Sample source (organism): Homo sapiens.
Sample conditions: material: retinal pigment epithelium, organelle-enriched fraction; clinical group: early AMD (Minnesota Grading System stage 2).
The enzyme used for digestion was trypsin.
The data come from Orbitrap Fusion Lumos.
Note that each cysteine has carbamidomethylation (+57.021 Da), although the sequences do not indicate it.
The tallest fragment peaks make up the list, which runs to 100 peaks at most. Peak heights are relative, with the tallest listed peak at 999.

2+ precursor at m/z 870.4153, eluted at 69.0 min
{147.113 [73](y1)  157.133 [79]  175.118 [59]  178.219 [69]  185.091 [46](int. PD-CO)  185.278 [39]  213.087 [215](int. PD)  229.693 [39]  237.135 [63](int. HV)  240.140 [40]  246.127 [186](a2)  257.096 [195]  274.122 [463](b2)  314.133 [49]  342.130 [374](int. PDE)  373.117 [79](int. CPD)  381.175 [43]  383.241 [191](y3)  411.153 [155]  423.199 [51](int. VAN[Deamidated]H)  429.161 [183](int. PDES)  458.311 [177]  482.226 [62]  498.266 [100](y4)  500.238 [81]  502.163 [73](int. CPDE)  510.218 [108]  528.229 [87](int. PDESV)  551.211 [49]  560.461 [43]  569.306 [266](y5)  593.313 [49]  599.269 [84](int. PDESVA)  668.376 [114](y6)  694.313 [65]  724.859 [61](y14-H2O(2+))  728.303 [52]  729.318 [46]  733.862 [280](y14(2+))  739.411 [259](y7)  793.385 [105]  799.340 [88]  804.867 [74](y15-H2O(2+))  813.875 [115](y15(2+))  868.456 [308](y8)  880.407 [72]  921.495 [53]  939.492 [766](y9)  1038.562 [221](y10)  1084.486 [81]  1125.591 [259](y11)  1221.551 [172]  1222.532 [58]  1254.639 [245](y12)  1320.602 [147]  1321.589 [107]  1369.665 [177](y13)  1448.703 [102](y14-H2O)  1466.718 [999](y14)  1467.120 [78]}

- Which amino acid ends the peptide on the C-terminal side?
  Residue: lysine (K).

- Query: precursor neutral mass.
  Neutral mass: 1738.816 Da; formula: (m/z − 1.00728) × 2.

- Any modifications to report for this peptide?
  Yes. On the peptide: deamidation on N13.

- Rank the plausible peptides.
  ICPDESVAEAVAN[Deamidated]HVK
Confidence: confident, 99%

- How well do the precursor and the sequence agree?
  m/z calculated: 870.4171. Resulting error: -2.0 ppm.

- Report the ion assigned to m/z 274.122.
  m/z 274.122 = b2; the first 2 residues (IC), charge 1+.

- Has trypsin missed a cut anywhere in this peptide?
  Missed cleavages: none.

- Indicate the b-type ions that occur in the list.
  b2.